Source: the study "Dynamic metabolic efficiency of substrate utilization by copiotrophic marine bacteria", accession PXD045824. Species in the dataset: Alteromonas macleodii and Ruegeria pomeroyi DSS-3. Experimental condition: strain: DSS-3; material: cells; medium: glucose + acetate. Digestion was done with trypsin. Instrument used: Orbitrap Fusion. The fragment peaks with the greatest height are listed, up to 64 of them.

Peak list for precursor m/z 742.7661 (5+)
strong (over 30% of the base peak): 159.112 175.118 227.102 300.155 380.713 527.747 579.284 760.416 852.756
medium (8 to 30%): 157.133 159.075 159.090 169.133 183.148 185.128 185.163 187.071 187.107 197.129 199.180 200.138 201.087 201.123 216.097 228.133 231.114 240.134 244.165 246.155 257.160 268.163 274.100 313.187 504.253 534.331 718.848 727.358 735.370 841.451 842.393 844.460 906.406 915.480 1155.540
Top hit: TGGPISGHFEATPEGAGVSFATHIVDAEVDPETGKTK
Posterior probability: 0.60
Next best: something else, probability 0.40
Annotated peaks:
y5: 534.331
y7: 760.416
y7^2+: 380.713
b2: 159.075
b3: 216.097
b11^2+: 527.747
b12: 1155.540
y11-17^2+: 579.284
int. AGV: 228.133
int. GPI: 268.163
int. AEV: 300.155